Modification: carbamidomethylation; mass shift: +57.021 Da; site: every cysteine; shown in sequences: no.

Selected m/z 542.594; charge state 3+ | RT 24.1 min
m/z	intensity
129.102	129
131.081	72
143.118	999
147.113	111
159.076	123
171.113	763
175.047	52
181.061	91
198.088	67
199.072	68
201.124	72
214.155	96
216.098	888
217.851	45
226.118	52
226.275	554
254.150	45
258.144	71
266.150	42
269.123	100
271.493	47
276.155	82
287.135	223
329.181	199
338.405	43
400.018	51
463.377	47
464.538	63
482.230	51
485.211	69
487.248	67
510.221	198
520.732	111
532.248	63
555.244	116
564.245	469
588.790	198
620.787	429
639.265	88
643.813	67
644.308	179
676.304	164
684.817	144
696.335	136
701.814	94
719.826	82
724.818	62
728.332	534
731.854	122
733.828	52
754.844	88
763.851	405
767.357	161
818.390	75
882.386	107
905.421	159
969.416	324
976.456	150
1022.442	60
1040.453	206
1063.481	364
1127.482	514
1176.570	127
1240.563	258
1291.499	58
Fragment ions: 129.102: y1-H2O, 131.081: int AS-CO, 143.118: a2, 147.113: y1, 159.076: int AS, 171.113: b2, 198.088: int SQ-H2O, 201.124: int LS, 216.098: int SQ, 258.144: b3, 269.123: int ASQ-H2O, 276.155: y2, 287.135: int ASQ, 329.181: int SQL, 485.211: y8 2+, 510.221: y4, 520.732: y9 2+, 532.248: y10-CH4SO 2+, 555.244: y10-H2O 2+, 564.245: y10 2+, 588.790: y11-CH4SO 2+, 620.787: y11 2+, 639.265: y5, 676.304: y12-NH3 2+, 684.817: y12 2+, 696.335: y13-CH4SO 2+, 719.826: y13-NH3 2+, 728.332: y13 2+, 731.854: y14-CH4SO 2+, 754.844: y14-H2O 2+, 763.851: y14 2+, 767.357: y6, 818.390: y7-CH4SO, 882.386: y7, 905.421: y8-CH4SO, 969.416: y8, 976.456: y9-CH4SO, 1022.442: y9-H2O, 1040.453: y9, 1063.481: y10-CH4SO, 1127.482: y10, 1176.570: y11-CH4SO, 1240.563: y11
Putative IDs:
- VASQLSASDKESM[Oxidation]EK (99%)
Theoretical neutral mass: 1624.7614 Da
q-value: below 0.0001
Neutral mass: 1624.760 Da
Residues the ladder does not order: S12-M13

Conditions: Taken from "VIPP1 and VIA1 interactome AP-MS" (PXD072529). Species listed for the study: Synechocystis sp. PCC 6803 and Chlamydomonas reinhardtii. Experimental condition: extract: co-immunoprecipitation eluate, in-gel trypsin digest. Proteins were subjected to digestion with trypsin. Fragmentation by HCD.